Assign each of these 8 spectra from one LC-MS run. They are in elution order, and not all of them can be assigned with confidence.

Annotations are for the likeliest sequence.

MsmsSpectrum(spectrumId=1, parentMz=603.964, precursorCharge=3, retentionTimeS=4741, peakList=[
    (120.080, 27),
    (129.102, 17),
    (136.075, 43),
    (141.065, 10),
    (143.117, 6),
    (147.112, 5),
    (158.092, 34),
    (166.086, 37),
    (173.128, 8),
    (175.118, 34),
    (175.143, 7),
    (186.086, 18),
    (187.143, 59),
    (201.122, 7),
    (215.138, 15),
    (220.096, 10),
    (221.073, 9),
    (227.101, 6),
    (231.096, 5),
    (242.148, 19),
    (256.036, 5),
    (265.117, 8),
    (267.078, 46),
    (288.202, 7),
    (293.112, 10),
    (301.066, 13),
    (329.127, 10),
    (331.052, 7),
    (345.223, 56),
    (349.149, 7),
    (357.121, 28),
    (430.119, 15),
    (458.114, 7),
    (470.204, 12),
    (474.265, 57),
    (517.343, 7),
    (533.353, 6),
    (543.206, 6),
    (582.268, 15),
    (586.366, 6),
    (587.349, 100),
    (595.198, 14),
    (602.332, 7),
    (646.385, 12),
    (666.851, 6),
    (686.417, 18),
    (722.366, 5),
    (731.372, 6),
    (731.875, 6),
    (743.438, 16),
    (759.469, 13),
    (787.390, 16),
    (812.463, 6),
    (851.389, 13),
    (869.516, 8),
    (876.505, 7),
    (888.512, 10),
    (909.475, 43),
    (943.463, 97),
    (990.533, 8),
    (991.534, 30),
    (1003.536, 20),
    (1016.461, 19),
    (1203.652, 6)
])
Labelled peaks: y1 +R (175.118); y4 +TLK (517.343); y5 +E (646.385); y6 +L (759.469); y7 +Q(deam) (888.512); y8 +D (1003.536); y10 +SL (1203.652); y10²⁺ (602.332); y11²⁺ +E (666.851); y12²⁺ +E (731.372); b2 +NA (186.086); b3 +Y (349.149); y12-H2O²⁺ (722.366); a2 (158.092); imm(Y) (136.075); y12²⁺ M+1 (731.875)
Candidate sequences:
1. NAYEESLDQ(deam)LETLKR, 0.98
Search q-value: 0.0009

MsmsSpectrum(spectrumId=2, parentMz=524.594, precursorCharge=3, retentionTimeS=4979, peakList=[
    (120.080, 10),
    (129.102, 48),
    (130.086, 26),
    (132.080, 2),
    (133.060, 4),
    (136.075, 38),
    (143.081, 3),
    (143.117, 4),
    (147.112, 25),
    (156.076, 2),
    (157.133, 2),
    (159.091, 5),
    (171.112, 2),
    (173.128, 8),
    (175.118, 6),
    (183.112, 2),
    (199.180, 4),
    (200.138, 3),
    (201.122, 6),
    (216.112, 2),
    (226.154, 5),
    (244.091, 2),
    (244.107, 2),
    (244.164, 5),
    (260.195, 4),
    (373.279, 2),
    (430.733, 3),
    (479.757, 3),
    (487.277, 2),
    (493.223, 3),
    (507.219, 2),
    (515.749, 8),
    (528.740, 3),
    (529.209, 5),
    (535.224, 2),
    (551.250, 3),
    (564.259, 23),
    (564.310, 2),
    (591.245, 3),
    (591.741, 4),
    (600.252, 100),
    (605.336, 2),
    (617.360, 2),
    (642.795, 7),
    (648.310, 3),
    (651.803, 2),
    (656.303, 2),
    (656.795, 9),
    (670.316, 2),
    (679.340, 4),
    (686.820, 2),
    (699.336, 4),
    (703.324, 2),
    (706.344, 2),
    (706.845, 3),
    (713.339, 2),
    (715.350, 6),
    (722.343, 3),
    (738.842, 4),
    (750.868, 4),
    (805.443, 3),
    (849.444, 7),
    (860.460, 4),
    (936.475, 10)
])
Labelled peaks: y1 +K (147.112); y2 +L (260.195); y3 +L (373.279); y12²⁺ (715.350); y13²⁺ +A (750.868); b2 +AA (143.081); y1-H2O (129.102); y1-NH3 (130.086); y12-H2O²⁺ (706.344); imm(Y) (136.075); y12-H2O²⁺ M+1 (706.845)
Candidate sequences:
1. AAYLQNLNSADLLK with a calcium ion in place of two protons (+37.947 Da) (unlocalised), 0.40

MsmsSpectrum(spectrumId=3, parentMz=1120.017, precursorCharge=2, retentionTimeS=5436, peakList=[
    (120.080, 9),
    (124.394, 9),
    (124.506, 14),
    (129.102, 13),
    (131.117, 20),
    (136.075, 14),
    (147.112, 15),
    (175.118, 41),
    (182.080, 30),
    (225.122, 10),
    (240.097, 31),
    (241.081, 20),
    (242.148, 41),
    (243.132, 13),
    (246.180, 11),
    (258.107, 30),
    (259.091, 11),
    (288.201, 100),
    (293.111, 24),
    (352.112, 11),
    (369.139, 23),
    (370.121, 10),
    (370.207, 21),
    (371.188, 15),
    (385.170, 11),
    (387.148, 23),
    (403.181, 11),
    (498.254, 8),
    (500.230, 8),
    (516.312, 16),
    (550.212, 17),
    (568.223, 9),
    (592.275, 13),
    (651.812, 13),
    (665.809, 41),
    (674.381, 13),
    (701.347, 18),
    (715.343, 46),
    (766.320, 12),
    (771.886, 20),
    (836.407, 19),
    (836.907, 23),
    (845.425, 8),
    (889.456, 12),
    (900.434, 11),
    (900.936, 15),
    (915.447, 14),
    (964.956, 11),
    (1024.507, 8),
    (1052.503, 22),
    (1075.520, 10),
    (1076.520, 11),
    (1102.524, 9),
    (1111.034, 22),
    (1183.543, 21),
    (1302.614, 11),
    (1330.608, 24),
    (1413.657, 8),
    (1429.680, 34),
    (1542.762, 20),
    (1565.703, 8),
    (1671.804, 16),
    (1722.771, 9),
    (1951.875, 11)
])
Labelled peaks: y1 +Y (182.080); y4 +QEE (568.223); b2 +LQ (242.148); b3 +Q (370.207); b7 (915.447); b8 +H (1052.503); b9 +M (1183.543); b9²⁺ (592.275); b10 +F (1330.608); b10²⁺ (665.809); b11 +V (1429.680); b11²⁺ (715.343); b12 +L (1542.762); b12²⁺ (771.886); b13 +E (1671.804); b13²⁺ (836.407); b14²⁺ +Q (900.434); b15²⁺ +E (964.956); y2-H2O (293.111); y4-H2O (550.212); b2-NH3 (225.122); a8 (1024.507); a10 (1302.614); int(EQ-H2O) (240.097); int(EE-H2O) (241.081); int(LE) (243.132); int(EQ) (258.107); int(EE) (259.091); int(EQE-H2O) (369.139); int(EQE) (387.148); int(LEQE) (500.230); imm(F) (120.080); imm(Y) (136.075); b13²⁺ M+1 (836.907); b14²⁺ M+1 (900.936)
Candidate sequences:
1. LQQFFNHHMFVLEQEEY, 0.99
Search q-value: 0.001
Cleavage: one end was not made by the enzyme

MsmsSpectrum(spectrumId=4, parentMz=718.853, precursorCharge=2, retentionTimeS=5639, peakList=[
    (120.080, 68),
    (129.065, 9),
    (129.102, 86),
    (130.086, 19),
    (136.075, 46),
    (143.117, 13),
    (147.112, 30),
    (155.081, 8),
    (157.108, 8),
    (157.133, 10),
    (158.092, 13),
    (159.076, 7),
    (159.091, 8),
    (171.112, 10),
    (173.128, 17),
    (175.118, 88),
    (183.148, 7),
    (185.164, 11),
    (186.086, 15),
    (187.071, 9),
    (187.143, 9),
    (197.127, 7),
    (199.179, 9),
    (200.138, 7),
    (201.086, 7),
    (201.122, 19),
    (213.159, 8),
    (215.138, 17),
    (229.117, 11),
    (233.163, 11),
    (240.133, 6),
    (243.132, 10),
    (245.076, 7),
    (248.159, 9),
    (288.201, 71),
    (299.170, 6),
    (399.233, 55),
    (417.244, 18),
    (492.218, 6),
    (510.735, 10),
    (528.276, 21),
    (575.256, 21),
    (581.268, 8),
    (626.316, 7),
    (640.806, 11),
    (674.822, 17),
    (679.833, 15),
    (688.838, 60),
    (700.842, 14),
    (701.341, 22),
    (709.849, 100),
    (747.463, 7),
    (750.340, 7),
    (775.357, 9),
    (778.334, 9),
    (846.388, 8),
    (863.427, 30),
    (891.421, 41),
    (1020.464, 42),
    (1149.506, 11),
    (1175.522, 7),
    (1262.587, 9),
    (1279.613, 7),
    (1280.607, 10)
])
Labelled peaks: y1 +R (175.118); y2 +L (288.201); y3 +E (417.244); y10²⁺ (626.316); b2 +AN (186.086); b3 +L (299.170); b7 (778.334); b8 +I (891.421); b9 +E (1020.464); b10 +E (1149.506); b11 +L (1262.587); y1-H2O (157.108); y3-H2O (399.233); y4-H2O (528.276); y11-NH3²⁺ (674.822); a2 (158.092); a7 (750.340); a8 (863.427); parent-H2O²⁺ (709.849); int(IE-CO) (215.138); int(IE) (243.132)
Candidate sequences:
1. ANLLQAEIEELR with a calcium ion in place of two protons (+37.947 Da) (unlocalised), 0.90

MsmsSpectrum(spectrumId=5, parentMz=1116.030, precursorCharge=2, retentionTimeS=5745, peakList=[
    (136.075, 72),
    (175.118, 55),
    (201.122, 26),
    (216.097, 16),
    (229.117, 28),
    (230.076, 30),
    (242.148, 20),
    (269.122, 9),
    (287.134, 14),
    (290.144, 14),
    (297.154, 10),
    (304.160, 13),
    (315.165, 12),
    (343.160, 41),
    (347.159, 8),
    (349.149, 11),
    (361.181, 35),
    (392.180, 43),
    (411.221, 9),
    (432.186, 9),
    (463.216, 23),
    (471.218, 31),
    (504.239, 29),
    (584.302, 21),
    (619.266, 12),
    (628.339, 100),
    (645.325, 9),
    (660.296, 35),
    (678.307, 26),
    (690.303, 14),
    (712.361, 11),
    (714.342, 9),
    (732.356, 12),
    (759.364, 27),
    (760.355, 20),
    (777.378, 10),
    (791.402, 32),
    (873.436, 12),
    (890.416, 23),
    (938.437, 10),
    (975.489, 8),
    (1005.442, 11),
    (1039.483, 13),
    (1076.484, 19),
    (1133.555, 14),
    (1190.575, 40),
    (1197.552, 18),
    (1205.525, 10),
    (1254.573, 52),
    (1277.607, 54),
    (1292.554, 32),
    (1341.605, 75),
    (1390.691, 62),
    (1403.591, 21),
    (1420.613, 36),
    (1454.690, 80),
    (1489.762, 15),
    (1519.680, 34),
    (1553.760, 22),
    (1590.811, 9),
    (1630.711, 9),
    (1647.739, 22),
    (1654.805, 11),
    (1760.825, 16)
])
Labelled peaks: no assignments
Candidate sequences: no reliable match

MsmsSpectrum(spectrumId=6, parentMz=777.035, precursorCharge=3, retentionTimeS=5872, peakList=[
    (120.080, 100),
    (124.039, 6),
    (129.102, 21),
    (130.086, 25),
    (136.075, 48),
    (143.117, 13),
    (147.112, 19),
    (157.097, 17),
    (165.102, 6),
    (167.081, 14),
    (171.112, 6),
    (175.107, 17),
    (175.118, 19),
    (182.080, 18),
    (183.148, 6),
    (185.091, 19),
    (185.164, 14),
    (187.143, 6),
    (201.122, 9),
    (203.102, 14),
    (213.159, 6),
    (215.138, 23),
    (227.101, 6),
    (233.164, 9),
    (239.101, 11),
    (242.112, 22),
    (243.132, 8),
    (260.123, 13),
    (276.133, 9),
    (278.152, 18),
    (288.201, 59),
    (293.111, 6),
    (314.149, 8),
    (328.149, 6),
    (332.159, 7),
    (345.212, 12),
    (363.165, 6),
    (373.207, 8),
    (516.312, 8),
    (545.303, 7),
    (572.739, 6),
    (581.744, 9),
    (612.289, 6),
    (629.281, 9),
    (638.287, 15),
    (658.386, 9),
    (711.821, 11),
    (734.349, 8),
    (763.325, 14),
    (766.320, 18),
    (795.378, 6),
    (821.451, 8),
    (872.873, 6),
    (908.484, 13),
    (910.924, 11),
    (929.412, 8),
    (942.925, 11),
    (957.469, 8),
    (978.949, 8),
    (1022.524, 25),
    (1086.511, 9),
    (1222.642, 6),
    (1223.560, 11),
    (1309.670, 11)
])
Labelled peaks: y1 +K (147.112); y2 +M (278.152); y8 (957.469); y9 +E (1086.511); y10 +H (1223.560); y10²⁺ (612.289); y17²⁺ (942.925); b2 +PS (185.091); b3 +F (332.159); y1-H2O (129.102); y1-NH3 (130.086); y17-CH4SO²⁺ (910.924); b2-H2O (167.081); b3-H2O (314.149); a2 (157.097); imm(F) (120.080); imm(Y) (136.075)
Candidate sequences:
1. PSFIGM(ox)ESAGIHETTYNSIMK, 0.90
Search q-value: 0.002
Cleavage: one end was not made by the enzyme

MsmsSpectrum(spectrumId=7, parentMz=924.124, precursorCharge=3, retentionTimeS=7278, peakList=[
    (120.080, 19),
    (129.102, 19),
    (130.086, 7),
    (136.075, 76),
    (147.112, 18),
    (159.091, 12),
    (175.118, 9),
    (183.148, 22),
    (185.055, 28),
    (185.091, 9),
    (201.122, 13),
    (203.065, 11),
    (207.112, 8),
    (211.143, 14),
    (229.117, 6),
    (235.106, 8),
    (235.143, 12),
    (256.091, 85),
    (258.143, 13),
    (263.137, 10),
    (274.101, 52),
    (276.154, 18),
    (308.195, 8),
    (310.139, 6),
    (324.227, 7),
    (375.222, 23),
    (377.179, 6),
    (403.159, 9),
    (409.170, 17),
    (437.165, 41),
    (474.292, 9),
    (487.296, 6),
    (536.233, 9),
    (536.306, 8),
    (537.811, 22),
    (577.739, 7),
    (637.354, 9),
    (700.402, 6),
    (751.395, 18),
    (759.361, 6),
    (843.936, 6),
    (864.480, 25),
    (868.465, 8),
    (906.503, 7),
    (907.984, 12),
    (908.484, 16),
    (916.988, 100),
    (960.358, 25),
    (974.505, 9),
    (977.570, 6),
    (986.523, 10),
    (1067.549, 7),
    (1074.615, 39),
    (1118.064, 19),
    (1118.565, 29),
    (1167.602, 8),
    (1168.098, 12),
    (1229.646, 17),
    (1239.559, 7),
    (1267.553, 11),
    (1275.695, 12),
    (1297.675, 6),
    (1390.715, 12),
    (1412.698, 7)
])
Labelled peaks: y1 +K (147.112); y2 +E (276.154); y3 +V (375.222); y4 +V (474.292); y5 +Y (637.354); y6 +N (751.395); y7 +I (864.480); y8 +I (977.570); y9 +P (1074.615); y9²⁺ (537.811); y12 +GGS (1275.695); y13 +D (1390.715); y18²⁺ (974.505); y19²⁺ +W (1067.549); y20²⁺ +T (1118.064); y21²⁺ +V (1167.602); b2 +DS (203.065); b3 +A (274.101); b4 +Y (437.165); b5 +V (536.233); b8 +TWD(na) (960.358); b11 +PPI (1267.553); y1-H2O (129.102); y1-NH3 (130.086); y2-H2O (258.143); b2-H2O (185.055); b3-H2O (256.091); a4 (409.170); a11 (1239.559); int(PI-CO) (183.148); int(SP) (185.091); int(VT) (201.122); int(AY-CO) (207.112); int(PI) (211.143); int(ID) (229.117); int(AY) (235.106); int(YV-CO) (235.143); int(YV) (263.137); int(PPI) (308.195); int(PII) (324.227); int(NYV) (377.179); int(PPIID) (536.306); int(PIINYV) (700.402); imm(Y) (136.075); imm(W) (159.091); y20²⁺ M+1 (1118.565); y21²⁺ M+1 (1168.098)
Candidate sequences:
1. DSAYVTWDPPIIDGGSPIINYVVEK with a sodium ion in place of a proton (+21.982 Da) (unlocalised), 0.90
Protein: Titin (Ttn, A2ASS6)

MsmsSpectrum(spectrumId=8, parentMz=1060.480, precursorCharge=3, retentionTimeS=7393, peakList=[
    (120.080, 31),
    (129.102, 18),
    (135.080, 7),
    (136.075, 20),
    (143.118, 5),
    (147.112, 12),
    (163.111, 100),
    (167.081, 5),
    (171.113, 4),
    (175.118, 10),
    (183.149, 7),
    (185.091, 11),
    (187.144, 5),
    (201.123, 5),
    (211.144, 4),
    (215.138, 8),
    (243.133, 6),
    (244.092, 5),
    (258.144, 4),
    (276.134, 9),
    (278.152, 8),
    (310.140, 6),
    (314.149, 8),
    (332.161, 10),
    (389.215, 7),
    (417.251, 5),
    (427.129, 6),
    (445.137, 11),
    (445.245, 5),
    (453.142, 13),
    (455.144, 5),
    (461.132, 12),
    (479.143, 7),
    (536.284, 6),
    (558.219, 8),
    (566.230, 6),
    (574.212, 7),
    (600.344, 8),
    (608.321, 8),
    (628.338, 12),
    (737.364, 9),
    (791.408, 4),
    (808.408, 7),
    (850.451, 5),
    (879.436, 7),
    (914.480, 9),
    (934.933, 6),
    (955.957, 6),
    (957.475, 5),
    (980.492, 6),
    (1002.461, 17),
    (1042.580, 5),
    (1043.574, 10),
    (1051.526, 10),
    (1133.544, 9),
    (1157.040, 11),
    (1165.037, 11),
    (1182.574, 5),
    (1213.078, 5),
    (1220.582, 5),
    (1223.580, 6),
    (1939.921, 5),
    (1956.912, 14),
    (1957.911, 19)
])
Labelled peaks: y1 +K (147.112); y2 +M (278.152); y8 (957.475); y10 +HE (1223.580); y17²⁺ (934.933); y21²⁺ (1157.040); b4 (479.143); y1-H2O (129.102); y6-H2O (737.364); b4-H2O (461.132); b5-H2O (574.212); int(PSF-H2O) (314.149); int(PSF) (332.161); int(LFQ) (389.215); int(PSFI) (445.245); imm(F) (120.080); imm(Y) (136.075)
Candidate sequences:
1. C(triox)PETLFQPSFIGMESAGIHETTYNSIMK, 0.35

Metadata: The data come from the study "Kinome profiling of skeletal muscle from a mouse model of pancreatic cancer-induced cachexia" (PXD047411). Sample origin: Mus musculus. The sample: strain: C57BL/6J; material: quadriceps muscle; extract: multiplexed kinase inhibitor bead enrichment. Proteins were cut into peptides with trypsin. Instrument: Q Exactive HF, HCD.